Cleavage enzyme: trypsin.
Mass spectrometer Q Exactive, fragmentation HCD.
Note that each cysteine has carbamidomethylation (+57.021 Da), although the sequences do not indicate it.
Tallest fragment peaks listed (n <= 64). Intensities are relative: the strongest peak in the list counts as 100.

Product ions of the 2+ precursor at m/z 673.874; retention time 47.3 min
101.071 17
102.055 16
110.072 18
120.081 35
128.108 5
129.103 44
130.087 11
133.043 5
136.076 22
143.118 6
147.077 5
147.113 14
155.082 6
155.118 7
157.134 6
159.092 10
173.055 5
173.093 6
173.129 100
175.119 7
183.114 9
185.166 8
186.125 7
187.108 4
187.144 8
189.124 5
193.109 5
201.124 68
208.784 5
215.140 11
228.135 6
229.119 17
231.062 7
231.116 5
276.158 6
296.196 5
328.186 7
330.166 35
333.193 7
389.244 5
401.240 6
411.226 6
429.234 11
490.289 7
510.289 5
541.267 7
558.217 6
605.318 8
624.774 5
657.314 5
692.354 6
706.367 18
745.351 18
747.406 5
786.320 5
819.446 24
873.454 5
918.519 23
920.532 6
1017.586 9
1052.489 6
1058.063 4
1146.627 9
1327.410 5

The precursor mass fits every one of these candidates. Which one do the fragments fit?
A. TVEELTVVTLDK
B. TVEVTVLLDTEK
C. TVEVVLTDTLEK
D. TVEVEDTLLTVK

Which one? C, TVEVVLTDTLEK. b and y ions matched to peaks: 5 for A, 9 for B, 13 for C and 7 for D.

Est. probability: 99%
Labelled peaks: 102.055 -> imm. E, 129.103 -> y1-18, 130.087 -> y1-17, 147.113 -> y1, 173.129 -> a2, 183.114 -> b2-18, 187.144 -> internal LT-28, 201.124 -> b2, 215.140 -> internal LT, 229.119 -> internal VE, 276.158 -> y2, 328.186 -> internal VEV, 330.166 -> b3, 389.244 -> y3, 401.240 -> a4, 411.226 -> b4-18, 429.234 -> b4, 490.289 -> y4, 510.289 -> b5-18, 605.318 -> y5, 706.367 -> y6, 819.446 -> y7, 918.519 -> y8, 1017.586 -> y9, 1146.627 -> y10